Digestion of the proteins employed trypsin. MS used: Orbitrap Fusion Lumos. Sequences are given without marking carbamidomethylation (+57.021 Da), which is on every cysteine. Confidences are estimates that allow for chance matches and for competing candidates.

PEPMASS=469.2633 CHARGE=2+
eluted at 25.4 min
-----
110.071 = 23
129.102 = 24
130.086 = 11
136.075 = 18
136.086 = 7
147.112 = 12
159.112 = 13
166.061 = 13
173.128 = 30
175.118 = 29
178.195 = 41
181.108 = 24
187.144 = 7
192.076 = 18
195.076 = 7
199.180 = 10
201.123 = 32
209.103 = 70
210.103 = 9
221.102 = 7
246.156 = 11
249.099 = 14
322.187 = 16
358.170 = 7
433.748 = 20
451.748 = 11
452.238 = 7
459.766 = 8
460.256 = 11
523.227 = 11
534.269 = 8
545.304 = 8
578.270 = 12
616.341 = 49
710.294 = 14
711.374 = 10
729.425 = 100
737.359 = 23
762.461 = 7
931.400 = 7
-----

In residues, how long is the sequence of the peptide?
Length: 8 residues.

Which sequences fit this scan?
AHLAELQR, probability 0.99

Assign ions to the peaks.
  175.12 y1
  545.30 y4
  616.34 y5
  729.43 y6
  433.75 y7++
  209.10 b2
  322.19 b3
  181.11 a2
  460.26 p-H2O++
  110.07 imm(H)

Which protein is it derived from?
Unconventional myosin-Ig (MYO1G, B0I1T2), residues 750 to 757.

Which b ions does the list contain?
b2 and b3.

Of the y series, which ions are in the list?
y1, y4, y5, y6 and y7.

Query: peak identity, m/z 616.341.
The ion y5 accounts for m/z 616.341: the last 5 residues (AELQR), charge 1+.